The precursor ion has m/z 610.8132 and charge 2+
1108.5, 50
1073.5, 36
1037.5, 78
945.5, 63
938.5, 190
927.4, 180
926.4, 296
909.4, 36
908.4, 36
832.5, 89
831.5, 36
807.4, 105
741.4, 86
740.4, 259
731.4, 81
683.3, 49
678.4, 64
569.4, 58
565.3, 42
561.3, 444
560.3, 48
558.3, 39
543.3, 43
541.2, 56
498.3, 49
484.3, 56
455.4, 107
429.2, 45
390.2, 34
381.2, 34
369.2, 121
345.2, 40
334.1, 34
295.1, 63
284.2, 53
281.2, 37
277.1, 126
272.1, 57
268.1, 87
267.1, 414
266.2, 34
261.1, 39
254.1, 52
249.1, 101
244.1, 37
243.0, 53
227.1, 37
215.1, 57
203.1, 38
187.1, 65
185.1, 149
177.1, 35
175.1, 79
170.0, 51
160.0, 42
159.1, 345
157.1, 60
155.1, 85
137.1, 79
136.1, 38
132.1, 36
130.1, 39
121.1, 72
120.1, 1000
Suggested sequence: FFWGNAETLK[+8.0142], almost certain, 99%
Mods: a heavy SILAC label on K10
Molecular formula: C53[13C]6H81N11[15N]2O15
Precursor mass error: +0.1 ppm
Fragment assignments:
137.1: y1-H2O
155.1: y1
159.1: imm. W
267.1: a2
277.1: b2-H2O
295.1: b2
369.2: y3
498.3: y4
569.4: y5
683.3: y6
740.4: y7
741.4: y7 iso1
908.4: y8-H2O
909.4: y8-NH3
926.4: y8
927.4: y8 iso1
1073.5: y9

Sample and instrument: This one is from Homo sapiens. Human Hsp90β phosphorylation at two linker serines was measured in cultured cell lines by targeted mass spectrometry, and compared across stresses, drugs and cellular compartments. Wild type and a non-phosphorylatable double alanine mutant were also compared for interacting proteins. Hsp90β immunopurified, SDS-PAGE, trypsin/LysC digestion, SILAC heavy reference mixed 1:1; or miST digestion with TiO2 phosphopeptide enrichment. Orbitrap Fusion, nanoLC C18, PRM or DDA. MS used: Orbitrap Fusion. Fragment masses are of low resolution, good to about 0.5 m/z.